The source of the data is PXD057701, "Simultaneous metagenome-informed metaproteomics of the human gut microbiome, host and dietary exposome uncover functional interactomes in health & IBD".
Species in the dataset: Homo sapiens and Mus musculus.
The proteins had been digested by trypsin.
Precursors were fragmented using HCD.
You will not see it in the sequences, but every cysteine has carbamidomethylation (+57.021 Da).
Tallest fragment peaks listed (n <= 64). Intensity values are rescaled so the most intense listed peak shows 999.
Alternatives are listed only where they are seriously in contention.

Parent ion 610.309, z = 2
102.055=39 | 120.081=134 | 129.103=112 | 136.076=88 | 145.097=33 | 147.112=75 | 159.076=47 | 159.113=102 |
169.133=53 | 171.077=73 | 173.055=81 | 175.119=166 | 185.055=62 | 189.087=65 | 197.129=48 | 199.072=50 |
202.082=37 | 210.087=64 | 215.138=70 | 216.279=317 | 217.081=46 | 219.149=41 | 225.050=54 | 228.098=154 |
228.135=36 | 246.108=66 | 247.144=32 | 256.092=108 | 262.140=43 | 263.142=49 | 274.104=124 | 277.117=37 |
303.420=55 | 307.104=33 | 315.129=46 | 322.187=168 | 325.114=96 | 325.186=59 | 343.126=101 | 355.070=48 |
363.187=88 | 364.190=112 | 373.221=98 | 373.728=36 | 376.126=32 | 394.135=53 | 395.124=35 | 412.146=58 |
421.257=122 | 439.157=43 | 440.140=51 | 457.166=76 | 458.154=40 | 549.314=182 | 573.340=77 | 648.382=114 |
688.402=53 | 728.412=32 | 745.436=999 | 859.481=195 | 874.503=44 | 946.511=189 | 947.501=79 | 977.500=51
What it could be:
1. DGTSNPVQVFR (0.99)
Mods: none
Formula: C52H82N16O18
Calculated mass: 1218.5993 Da
Share of listed intensity explained: 58%
Cleavages seen: 9 of 10
From protein: Cadherin-related family member 2 (Cdhr2, E9Q7P9)
Location: 976-986
Observed mass: 1218.603 Da
Order not shown by the fragments: D1-G2
Ions assigned:
Imm-F 120.081
int(GT) 159.076
int(PV-CO) 169.133
int(TS-H2O) 171.077
b_2 173.055
y_1 175.119
int(TS) 189.087
int(PV) 197.129
int(SN) 202.082
int(VF-CO) 219.149
int(VQ) 228.135
a_3 246.108
int(VF) 247.144
b_3-H2O 256.092
b_3 274.104
y_2 322.187
int(PVQ) 325.186
b_4-H2O 343.126
y_6++ 373.221
y_3 421.257
b_5-H2O 457.166
b_5-NH3 458.154
y_4 549.314
y_5 648.382
y_6-NH3 728.412
y_6 745.436
y_7 859.481
y_8 946.511